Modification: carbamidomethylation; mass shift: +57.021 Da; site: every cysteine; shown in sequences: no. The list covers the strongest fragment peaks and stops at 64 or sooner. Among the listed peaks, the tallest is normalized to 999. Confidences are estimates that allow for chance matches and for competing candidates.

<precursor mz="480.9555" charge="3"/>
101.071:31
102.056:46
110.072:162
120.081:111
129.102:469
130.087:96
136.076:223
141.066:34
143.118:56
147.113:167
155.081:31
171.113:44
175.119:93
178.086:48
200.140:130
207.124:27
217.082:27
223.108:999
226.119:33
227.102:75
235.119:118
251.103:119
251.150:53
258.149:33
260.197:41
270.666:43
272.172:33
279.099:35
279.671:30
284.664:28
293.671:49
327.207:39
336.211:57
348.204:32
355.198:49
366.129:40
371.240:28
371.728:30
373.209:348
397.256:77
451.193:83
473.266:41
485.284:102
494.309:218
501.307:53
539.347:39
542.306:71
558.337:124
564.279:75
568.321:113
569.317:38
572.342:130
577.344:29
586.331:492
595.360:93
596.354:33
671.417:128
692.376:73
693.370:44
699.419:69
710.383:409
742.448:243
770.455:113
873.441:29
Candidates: no reliable match
Precursor neutral mass: 1439.845 Da

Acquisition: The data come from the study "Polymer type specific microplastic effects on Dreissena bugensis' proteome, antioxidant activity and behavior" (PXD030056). The sample was taken from Dreissena rostriformis bugensis. Experimental condition: material: digestive gland. Protease: trypsin. Analysis was carried out on Q Exactive HF-X.